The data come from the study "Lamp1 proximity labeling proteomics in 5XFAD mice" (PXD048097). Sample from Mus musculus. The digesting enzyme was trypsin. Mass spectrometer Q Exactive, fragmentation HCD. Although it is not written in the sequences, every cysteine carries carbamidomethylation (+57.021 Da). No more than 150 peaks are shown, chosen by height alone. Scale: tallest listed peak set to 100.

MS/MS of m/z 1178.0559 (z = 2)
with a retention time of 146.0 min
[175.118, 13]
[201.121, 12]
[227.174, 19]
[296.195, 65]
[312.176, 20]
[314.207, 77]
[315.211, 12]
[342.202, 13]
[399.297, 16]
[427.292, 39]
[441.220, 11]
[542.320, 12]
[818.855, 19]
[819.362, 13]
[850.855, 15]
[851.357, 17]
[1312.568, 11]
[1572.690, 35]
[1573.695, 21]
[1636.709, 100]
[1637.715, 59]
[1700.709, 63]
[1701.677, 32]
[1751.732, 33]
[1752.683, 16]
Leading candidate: ISLLLDPGSFM(ox)ESDM(ox)FVEHR
Chance of being right: 0.90
Molecular formula: C103H159N25O34S2 | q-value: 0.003 | Protein: Propionyl-CoA carboxylase beta chain, mitochondrial (Pccb, Q99MN9) | Protein's organism: Mus musculus | Order not shown by the fragments: I1-S2, L5-D6, P7-V17
Ions assigned: 1636.709 y14-CH4SO, 314.207 b3, 296.195 b3-H2O, 1700.709 y14, 1637.715 y14-CH4SO iso1, 427.292 b4, 1751.732 y15-CH4SO, 312.176 y2, 818.855 y14-CH4SO++, 227.174 int LL, 851.357 y14++ iso1, 399.297 a4, 850.855 y14++, 175.118 y1, 342.202 int LLD, 819.362 y14-CH4SO++ iso1, 201.121 b2, 315.211 b3 iso1, 441.220 y3